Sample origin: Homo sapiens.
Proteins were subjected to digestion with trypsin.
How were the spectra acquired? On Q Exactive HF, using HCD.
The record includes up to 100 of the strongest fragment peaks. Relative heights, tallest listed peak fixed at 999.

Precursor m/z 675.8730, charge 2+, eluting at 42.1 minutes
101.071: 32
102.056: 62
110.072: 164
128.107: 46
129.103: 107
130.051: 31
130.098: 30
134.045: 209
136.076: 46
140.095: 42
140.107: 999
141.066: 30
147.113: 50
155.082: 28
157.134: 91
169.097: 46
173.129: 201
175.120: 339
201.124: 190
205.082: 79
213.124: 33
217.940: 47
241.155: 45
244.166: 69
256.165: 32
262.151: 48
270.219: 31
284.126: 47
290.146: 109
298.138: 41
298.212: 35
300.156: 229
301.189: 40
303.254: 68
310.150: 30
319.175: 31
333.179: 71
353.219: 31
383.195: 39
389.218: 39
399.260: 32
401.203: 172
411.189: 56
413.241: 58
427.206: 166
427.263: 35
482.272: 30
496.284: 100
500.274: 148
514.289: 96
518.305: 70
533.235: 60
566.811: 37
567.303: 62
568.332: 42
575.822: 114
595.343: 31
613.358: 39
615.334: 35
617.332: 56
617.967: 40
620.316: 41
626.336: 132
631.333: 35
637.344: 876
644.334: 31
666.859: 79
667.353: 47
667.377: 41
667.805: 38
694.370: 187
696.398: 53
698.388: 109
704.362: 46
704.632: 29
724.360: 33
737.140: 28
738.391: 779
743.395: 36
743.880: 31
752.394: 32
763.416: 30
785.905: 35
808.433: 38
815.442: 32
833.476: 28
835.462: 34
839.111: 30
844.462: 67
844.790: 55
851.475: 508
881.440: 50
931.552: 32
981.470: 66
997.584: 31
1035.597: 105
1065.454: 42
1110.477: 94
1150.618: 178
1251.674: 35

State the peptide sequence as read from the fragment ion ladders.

The precursor appears at m/z 675.8730 with charge 2+; its neutral mass is 1349.731 Da.

With water plus a proton (19.018) as the starting point, the y ladder from the C-terminus reads:
y1 175.120: +156.102 = R
y2 290.146: +115.026 = D
y3 427.206: +137.060 = H
y5 637.344: +210.138 = perhaps L/I + P (order unknown)
y6 738.391: +101.047 = T
y7 851.475: +113.084 = L/I
y? 1035.597: +184.122 = perhaps A + L/I (order unknown)
y? 1150.618: +115.021 = D
y? 1251.674: +101.056 = T
How far from the last y ion to MH+? 99.06 = V

The b ladder begins at 1.007 (a proton) and is read from the N-terminus:
b2 201.124: +200.117 = perhaps L/I + S, or T + V (order unknown)
b4 500.274: +299.150 = perhaps L/I + W (order unknown)
b5 613.358: +113.084 = L/I

What the steps support is VTD<184.122>LT<210.138>HDR; they leave the rest open. L is written for L/I.

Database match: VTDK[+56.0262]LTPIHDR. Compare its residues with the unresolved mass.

184.122: K[+56.0262], 184.121 by calculation
210.138: PI, 210.137 by calculation
Its calculated mass is 1349.730 Da, and the precursor gives 1349.731.

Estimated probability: 90%
Ion assignments:
- imm H, 110.072
- a2, 173.129
- y1, 175.120
- b2, 201.124
- internal K[+56.0262]L-CO, 270.219
- y2, 290.146
- b3-H2O, 298.138
- internal K[+56.0262]L, 298.212
- internal DK[+56.0262], 300.156
- y5^2, 319.175
- internal TDK[+56.0262]-H2O, 383.195
- internal K[+56.0262]LT, 399.260
- internal TDK[+56.0262], 401.203
- internal DK[+56.0262]L, 413.241
- y3, 427.206
- b4, 500.274
- internal TDK[+56.0262]L, 514.289
- y8^2, 518.305
- y9-H2O^2, 566.811
- y9-NH3^2, 567.303
- y9^2, 575.822
- b5-H2O, 595.343
- b5, 613.358
- y10-H2O^2, 617.332
- y5-NH3, 620.316
- y10^2, 626.336
- y5, 637.344
- b6-H2O, 696.398
- y6, 738.391
- y7, 851.475
- y8, 1035.597
- y9, 1150.618
- y10, 1251.674